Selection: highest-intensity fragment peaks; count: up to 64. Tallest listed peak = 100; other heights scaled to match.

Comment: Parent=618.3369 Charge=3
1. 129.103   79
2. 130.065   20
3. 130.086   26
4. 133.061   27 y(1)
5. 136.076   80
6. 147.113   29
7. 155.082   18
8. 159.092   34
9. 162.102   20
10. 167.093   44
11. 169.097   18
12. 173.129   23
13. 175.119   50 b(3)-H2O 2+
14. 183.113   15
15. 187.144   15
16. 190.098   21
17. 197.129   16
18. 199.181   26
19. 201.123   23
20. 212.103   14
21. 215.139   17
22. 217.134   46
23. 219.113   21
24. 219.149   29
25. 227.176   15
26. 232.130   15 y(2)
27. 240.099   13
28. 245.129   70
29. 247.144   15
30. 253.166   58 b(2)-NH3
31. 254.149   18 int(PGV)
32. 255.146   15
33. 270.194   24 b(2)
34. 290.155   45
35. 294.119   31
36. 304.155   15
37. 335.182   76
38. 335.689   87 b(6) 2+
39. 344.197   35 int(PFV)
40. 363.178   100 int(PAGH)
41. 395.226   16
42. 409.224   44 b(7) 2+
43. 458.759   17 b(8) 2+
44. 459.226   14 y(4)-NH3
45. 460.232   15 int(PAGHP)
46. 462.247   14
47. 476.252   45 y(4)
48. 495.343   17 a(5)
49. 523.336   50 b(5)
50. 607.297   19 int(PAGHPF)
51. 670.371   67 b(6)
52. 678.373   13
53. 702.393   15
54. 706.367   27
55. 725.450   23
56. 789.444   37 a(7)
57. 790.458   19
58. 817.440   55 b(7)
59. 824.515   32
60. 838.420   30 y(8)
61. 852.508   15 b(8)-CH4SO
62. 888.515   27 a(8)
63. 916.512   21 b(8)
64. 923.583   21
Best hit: LRPGVM[+15.9949]FVVPAGHPFVN
Assignment confidence: secure, 99%
Competing matches: -
Monoisotopic mass: 1851.9818 Da | Error: +3.8 ppm | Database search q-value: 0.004 | Termini: one end was not made by the enzyme | Order not shown by the fragments: L1-R2, P3-V5, P10-H13, P14-F15

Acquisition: enzyme=trypsin. The experiment used HCD for fragmentation.